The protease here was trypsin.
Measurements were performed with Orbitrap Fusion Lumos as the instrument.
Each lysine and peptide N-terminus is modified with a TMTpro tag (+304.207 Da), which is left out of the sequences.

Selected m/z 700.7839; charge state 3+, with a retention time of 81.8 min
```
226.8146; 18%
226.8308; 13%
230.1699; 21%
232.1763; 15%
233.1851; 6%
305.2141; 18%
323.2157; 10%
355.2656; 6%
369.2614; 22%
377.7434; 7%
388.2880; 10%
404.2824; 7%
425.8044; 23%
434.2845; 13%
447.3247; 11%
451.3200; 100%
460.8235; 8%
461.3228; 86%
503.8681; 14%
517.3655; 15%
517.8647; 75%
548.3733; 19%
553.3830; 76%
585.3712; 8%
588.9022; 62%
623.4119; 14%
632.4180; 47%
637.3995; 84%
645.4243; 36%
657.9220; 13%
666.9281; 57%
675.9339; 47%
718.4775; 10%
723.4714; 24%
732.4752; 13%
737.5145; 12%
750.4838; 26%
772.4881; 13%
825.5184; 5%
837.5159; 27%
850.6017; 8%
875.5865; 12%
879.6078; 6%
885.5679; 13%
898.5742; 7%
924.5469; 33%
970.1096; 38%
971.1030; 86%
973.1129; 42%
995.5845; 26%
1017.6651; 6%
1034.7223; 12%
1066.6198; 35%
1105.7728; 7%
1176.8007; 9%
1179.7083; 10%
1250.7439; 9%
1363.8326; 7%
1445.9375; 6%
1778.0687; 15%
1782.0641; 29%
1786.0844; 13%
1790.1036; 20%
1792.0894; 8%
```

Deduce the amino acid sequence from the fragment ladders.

The precursor ion (m/z 700.7839, charge 3+) has a neutral mass of 2099.330 Da.

Series: y; read from: C-terminus; start: water plus a proton (19.018):
y1 451.3200: +432.3022 = K(+304.21)
y2 637.3995: +186.0795 = W
y3 750.4838: +113.0843 = L/I
y4 837.5159: +87.0321 = S
y5 924.5469: +87.0310 = S
y6 995.5845: +71.0376 = A
y7 1066.6198: +71.0353 = A
y8 1179.7083: +113.0885 = L/I
y9 1250.7439: +71.0356 = A
y10 1363.8326: +113.0887 = L/I
Interval from the last y ion to the full peptide (MH+): 736.50 = K(+304.21) with the terminal +304.21

b ladder (N-terminus first), start = proton (1.007):
b1 737.5145: +736.5072 = K(+304.21) with the terminal +304.21
b2 850.6017: +113.0872 = L/I
b4 1034.7223: +184.1206 = a mass that would fit A + L/I
b6 1176.8007: +142.0784 = maybe A + A

Peptide match KLAIAASSLWK; calc. mass 2099.329 Da. Note that the steps do not separate L from I.

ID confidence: 0.99
Assigned peaks: 451.32 = y1 +K, 637.40 = y2 +W, 750.48 = y3 +L, 837.52 = y4 +S, 924.55 = y5 +S, 995.58 = y6 +A, 1066.62 = y7 +A, 1179.71 = y8 +I, 1250.74 = y9 +A, 1363.83 = y10 +L, 737.51 = b1 +K, 369.26 = b1^2, 850.60 = b2 +L, 425.80 = b2^2, 461.32 = b3^2 +A, 1034.72 = b4 +I, 517.86 = b4^2, 553.38 = b5^2 +A, 1176.80 = b6 +A, 588.90 = b6^2, 632.42 = b7^2 +S, 675.93 = b8^2 +S, 732.48 = b9^2 +L, 825.52 = b10^2 +W, 623.41 = b7-H2O^2, 666.93 = b8-H2O^2, 1445.94 = b9-H2O, 723.47 = b9-H2O^2, 305.21 = intact tag